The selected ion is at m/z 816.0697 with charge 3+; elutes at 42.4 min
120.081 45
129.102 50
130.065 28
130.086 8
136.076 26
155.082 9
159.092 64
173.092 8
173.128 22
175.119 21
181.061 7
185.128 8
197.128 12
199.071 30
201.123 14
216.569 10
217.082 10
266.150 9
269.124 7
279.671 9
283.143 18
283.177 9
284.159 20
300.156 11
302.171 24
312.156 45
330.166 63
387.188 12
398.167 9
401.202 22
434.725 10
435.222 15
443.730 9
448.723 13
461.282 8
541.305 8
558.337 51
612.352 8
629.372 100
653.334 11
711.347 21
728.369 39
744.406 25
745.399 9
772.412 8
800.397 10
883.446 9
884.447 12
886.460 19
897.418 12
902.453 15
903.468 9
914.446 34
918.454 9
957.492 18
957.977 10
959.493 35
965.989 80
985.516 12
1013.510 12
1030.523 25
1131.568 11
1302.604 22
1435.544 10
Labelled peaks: y(1) = 175.119, y(4) = 461.282, y(5) = 558.337, y(5)++ = 279.671, y(6) = 629.372, y(7) = 744.406, y(10) = 959.493, y(11) = 1030.523, y(12) = 1131.568, y(19)++ = 965.989, b(2) = 217.082, b(3) = 330.166, b(4) = 401.202, y(5)-NH3 = 541.305, y(6)-NH3 = 612.352, y(9)-H2O = 884.447, y(11)-NH3 = 1013.510, b(2)-H2O = 199.071, b(3)-H2O = 312.156, a(3) = 302.171, internal PG = 155.082, internal TA = 173.092, internal SL-CO = 173.128, internal LA = 185.128, internal SL = 201.123, internal PGK = 283.177, internal LAD = 300.156, internal SLAD = 387.188, internal PPSRNT = 653.334, imm(F) = 120.081
Rank 1: [Acetyl]-SSLADPPSRNTFTAGSADAPGKTR
Certainty: 99%
Alternative assignments: none close
Modified residues: acetylation on the N-terminus
Elemental formula: C102H164N32O38
Monoisotopic mass: 2445.1884 Da
Bond coverage: 12 of 23
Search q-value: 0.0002
From protein: HSF-type DNA-binding domain-containing protein (ALT_5060, A0AAN6BSX8)
Location: 2-25
Stretches of unproven order: S1-S2, P6-F12, G15-A17, G21-T23

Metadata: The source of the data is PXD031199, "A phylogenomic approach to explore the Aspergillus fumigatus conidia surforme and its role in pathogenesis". Sample details: material: conidial surface peptides (trypsin shaving); medium: potato dextrose agar. Proteins were digested with trypsin. Instrument = Q Exactive HF.